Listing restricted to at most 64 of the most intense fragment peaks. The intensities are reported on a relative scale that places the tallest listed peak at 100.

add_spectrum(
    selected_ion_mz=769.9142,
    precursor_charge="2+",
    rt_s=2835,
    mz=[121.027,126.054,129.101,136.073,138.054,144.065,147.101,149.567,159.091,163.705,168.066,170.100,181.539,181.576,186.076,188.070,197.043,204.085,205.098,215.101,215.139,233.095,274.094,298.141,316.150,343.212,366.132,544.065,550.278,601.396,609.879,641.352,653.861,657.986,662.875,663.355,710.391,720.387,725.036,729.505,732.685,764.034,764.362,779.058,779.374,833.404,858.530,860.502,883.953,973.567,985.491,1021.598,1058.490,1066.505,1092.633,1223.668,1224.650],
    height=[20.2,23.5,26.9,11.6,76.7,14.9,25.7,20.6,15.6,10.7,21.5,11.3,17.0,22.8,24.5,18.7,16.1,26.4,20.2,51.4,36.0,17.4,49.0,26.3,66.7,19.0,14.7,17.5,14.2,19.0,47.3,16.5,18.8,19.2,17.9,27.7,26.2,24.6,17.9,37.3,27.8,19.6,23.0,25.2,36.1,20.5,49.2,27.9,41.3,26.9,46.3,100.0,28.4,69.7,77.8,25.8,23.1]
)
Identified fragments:
| m/z | ion |
|---|---|
| 601.40 | y5 |
| 729.51 | y6 +K |
| 858.53 | y7 +E |
| 1021.60 | y8 +Y |
| 1092.63 | y9 +A |
| 1223.67 | y10 +M |
| 662.88 | y11++ +T |
| 720.39 | y12++ +D |
| 215.10 | b2 +VD |
| 316.15 | b3 +T |
| 710.39 | b12++ |
| 215.14 | y2-H2O |
| 653.86 | y11-H2O++ |
| 298.14 | b3-H2O |
| 136.07 | Y immonium |
Candidate sequences:
1) VDTMAYEKRVLIT (prob. 99%)
Formula: C68H115N17O21S; Calculated mass: 1537.8174 Da; Precursor mass error: -2.3 ppm; Matched intensity: 35%; Cleavages seen: 9 of 12; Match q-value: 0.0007; Protein's organism: Homo sapiens; Observed mass: 1537.814 Da; Stretches of unproven order: R9-I12

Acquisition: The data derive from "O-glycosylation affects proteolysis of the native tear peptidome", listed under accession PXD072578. The sample is from Homo sapiens. Sample details: material: tear fluid; extract: endogenous peptides (10 kDa filtrate). Sample preparation did not include digestion with a protease. Tandem mass spectra were obtained on Orbitrap Eclipse by means of HCD fragmentation.